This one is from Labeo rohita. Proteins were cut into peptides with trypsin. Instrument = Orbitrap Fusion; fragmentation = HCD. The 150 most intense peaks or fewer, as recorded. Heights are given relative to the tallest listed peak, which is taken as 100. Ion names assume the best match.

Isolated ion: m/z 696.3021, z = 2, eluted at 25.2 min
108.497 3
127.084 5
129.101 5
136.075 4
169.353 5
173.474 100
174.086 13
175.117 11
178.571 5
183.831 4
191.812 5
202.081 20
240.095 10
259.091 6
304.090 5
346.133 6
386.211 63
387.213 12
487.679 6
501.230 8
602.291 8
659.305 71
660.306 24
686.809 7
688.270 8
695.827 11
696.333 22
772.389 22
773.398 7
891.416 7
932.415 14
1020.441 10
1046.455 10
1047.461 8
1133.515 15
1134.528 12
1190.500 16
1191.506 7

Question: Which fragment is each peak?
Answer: y1 +R at 175.117, y3 +PN at 386.211, y5 +TD at 602.291, y6 +G at 659.305, y7 +I at 772.389, y8 +C(+57.02) at 932.415, y9 +N at 1046.455, y11 +GS at 1190.500, b2 +NS at 202.081, b4 +GS at 346.133, a2 at 174.086, y3 13C at 387.213, y6 13C at 660.306, y7 13C at 773.398, y9 13C at 1047.461, y11 13C at 1191.506

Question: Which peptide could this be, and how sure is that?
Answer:
  NSGSNC(+57.02)IGTDPNR | 99%

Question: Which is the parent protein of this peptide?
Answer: Type-1 angiotensin II receptor (ROHU_029782, A0A498LWH2), residues 522 to 534 (shared; other genes: 1).

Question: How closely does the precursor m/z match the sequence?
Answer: Theoretical m/z = 696.3020, thus error = +0.1 ppm.

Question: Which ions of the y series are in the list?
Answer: y1, y3, y5, y6, y7, y8, y9 and y11.

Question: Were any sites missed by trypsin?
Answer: Zero missed sites.